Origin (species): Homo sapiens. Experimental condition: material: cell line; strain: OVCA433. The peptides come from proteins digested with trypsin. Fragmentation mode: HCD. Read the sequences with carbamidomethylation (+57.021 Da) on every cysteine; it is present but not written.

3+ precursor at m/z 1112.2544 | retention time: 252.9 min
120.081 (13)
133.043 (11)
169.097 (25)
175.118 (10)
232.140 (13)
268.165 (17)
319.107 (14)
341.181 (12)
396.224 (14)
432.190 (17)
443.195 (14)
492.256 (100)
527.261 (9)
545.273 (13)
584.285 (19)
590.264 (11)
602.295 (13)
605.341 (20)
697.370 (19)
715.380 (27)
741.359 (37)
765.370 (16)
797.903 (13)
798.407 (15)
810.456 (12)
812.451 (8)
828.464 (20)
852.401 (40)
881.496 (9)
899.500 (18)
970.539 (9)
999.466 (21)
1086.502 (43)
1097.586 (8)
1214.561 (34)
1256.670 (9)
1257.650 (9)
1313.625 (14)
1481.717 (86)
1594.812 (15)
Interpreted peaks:
ion	m/z
y1	175.118
y2	232.140
y4	492.256
y5	605.341
y6	765.370
y7	852.401
y8	999.466
y9	1086.502
y10	1214.561
y11	1313.625
y13	1481.717
y13++	741.359
y14	1594.812
y14++	797.903
b3	319.107
b4	432.190
b5	545.273
b6	602.295
b7	715.380
b8	828.464
b9	899.500
b10	970.539
b13	1256.670
b5-H2O	527.261
b6-H2O	584.285
b7-H2O	697.370
b8-H2O	810.456
b9-H2O	881.496
int. PA	169.097
int. PAV	268.165
int. PAVQ	396.224
imm. F	120.081
imm. C(cam)	133.043
y14++ isotope	798.407
Interpretation: SACLLGLLAATNALTNGVLPAVQSFSCLPYGR
Estimated probability: 0.90
Also possible: none in contention
Molecular formula: C147H240N40O44S2
Calculated mass: 3333.7214 Da
Source protein: Solute carrier family 52, riboflavin transporter, member 2 (SLC52A2, Q9HAB3)
Species: Homo sapiens
Measured neutral mass: 3333.741 Da